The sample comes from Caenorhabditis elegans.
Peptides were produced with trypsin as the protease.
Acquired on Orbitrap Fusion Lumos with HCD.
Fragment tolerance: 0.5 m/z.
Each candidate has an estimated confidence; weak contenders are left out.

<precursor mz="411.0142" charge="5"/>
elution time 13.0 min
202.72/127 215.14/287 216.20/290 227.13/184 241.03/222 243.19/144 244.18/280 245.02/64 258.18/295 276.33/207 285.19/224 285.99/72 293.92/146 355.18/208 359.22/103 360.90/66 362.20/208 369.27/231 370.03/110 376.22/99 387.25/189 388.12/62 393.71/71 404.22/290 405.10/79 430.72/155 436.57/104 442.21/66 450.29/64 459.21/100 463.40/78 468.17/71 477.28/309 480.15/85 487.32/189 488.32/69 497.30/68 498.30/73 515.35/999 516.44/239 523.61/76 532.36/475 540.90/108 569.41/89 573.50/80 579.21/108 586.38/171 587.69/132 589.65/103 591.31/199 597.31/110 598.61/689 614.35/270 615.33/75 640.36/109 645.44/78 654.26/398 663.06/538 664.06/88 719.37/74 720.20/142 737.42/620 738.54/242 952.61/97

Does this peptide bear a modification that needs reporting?
None to report.

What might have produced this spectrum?
TREQVLEDQSKPYDSKK, probability 0.99

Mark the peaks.
359.22 a3 | 362.20 y3 | 369.27 y6(2+) or b3-H2O | 387.25 b3 | 388.12 b3 M+1 | 442.21 y11(3+) | 477.28 y4 | 487.32 a4 | 497.30 b4-H2O | 498.30 b4-NH3 | 515.35 b4 | 516.44 b4 M+1 | 540.90 y9(2+) | 586.38 a5 | 597.31 b5-NH3 | 598.61 y10(2+) | 614.35 b5 | 615.33 b5 M+1 | 640.36 y5 | 663.06 y11(2+) | 737.42 y6 | 738.54 y6 M+1 | 952.61 y8

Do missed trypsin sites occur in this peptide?
Total missed: 2 (after R2 and K16).

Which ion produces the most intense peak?
The signal at m/z 515.35 corresponds to b4, namely the first 4 residues (TREQ), charge 1+.